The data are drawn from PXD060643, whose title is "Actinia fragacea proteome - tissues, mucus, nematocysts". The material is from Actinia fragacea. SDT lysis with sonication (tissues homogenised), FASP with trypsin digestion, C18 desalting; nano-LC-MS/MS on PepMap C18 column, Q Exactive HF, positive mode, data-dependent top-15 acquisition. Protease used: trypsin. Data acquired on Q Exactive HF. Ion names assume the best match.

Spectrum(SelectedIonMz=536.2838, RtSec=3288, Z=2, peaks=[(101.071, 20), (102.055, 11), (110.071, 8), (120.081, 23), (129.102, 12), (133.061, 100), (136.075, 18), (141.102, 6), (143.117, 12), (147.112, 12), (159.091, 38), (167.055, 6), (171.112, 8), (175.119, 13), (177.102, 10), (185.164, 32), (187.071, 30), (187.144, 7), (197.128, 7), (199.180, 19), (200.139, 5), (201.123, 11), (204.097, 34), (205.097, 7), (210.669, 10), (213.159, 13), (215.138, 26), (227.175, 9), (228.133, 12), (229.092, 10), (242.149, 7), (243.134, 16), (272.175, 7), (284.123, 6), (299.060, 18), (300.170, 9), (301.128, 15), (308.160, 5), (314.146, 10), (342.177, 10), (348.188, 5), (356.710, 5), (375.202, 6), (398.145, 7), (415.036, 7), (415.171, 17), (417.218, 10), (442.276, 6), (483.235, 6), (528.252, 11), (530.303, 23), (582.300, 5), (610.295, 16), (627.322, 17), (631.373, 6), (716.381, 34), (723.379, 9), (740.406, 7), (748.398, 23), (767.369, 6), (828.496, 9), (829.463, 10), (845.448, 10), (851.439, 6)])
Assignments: immonium Q (101.071) | y1 (133.061) | immonium W (159.091) | a2 (185.164) | y2-NH3 (187.071) | y2 (204.097) | b2 (213.159) | y3-H2O (314.146) | int. NNI (342.177) | int. WNN (415.171) | int. LWNN (528.252) | b5-NH3 (610.295) | b5 (627.322) | b6-NH3 (723.379) | b6 (740.406) | b7-NH3 (851.439)
Proposed peptide: VLWNNIQAN
ID confidence: 99%
Mods: none
Elemental formula: C48H74N14O14
Error: +2.0 ppm
Matched intensity: 41%
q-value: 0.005
Peptide ends: one end was not made by the enzyme
Residues whose order the peaks leave open: V1-L2, W3-N5